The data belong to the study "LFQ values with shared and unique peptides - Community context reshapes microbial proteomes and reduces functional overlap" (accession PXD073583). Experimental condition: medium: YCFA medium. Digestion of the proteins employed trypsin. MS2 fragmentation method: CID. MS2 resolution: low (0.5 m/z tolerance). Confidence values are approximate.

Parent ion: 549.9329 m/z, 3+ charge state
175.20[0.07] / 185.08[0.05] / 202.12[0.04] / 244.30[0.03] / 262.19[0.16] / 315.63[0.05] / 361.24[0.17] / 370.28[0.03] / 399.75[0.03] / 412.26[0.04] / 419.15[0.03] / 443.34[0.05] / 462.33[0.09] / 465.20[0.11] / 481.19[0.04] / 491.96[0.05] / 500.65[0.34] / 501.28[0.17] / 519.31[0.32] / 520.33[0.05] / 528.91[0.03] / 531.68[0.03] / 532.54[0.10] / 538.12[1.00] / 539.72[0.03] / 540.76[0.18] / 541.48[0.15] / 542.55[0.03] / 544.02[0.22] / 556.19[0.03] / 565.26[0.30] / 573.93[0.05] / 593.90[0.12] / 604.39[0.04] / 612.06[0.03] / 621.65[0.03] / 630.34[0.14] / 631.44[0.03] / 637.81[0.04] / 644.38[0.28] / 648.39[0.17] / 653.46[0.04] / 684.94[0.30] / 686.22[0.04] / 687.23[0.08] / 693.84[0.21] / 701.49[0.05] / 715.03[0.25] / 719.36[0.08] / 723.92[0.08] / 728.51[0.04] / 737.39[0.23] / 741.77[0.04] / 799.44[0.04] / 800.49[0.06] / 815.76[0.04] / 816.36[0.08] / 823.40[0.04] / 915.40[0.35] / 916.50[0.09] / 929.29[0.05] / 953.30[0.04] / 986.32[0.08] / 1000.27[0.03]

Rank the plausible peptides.
NSDADALELAEGTVSR
ID confidence: almost certain

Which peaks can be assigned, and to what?
175.20 [y1], 262.19 [y2], 361.24 [y3], 462.33 [y4], 519.31 [y5], 648.39 [y6], 719.36 [y7], 481.19 [y9^2+], 538.12 [y10^2+], 723.92 [y14^2+], 202.12 [b2], 687.23 [b7], 816.36 [b8], 465.20 [b9^2+], 500.65 [b10^2+], 565.26 [b11^2+], 593.90 [b12^2+], 644.38 [b13^2+], 693.84 [b14^2+], 737.39 [b15^2+], 630.34 [y6-H2O], 715.03 [y14-H2O^2+], 185.08 [b2-NH3], 684.94 [b14-H2O^2+], 544.02 [prec-H2O^3+], 520.33 [y5 isotope], 631.44 [y6-H2O isotope]

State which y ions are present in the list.
y1, y2, y3, y4, y5, y6, y7, y9, y10 and y14.